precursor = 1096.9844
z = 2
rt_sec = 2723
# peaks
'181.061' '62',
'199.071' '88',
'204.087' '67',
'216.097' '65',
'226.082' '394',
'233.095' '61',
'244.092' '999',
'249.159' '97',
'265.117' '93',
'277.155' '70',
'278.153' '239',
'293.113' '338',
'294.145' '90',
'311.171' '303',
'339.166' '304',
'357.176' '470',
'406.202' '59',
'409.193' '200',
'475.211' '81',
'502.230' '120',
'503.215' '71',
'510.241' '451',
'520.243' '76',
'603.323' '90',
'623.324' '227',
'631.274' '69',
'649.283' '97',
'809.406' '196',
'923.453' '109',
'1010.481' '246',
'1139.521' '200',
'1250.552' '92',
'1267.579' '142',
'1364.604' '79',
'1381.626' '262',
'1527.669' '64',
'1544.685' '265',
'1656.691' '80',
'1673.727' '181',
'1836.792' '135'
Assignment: ENIYEYNQESNWLTMMK [0.99]
PTMs: none
Elemental formula: C96H141N23O32S2
Precursor error: -0.5 ppm
Bonds covered: 14 of 16
From protein: Larval serum protein 1 alpha chain (Lsp1alpha, P11995)
Species: Drosophila melanogaster
Order not fixed by the main ion series: E1-N2, M16-K17
Identified fragments: {"a2": 216.097, "b2-18": 226.082, "int(TM)": 233.095, "b2": 244.092, "int(IY-28)": 249.159, "int(YE-28)": 265.117, "int(IY)": 277.155, "y2": 278.153, "int(YE)": 293.113, "b3-18": 339.166, "b3": 357.176, "y3": 409.193, "b4-18": 502.230, "b4-17": 503.215, "y4": 510.241, "b4": 520.243, "y5": 623.324, "b5-18": 631.274, "b5": 649.283, "y6": 809.406, "y7": 923.453, "y8": 1010.481, "y9": 1139.521, "y10-17": 1250.552, "y10": 1267.579, "y11-17": 1364.604, "y11": 1381.626, "y12-17": 1527.669, "y12": 1544.685, "y13-17": 1656.691, "y13": 1673.727, "y14": 1836.792}

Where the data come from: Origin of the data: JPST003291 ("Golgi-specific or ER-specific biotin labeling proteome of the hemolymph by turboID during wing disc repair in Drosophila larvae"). Sample species: Drosophila melanogaster. Sample conditions: material: larval hemolymph; genotype: fat body Mgat2-V5-TurboID (Golgi-targeted); treatment: wing disc ablation. Digestion: trypsin. These are HCD spectra acquired on Q Exactive.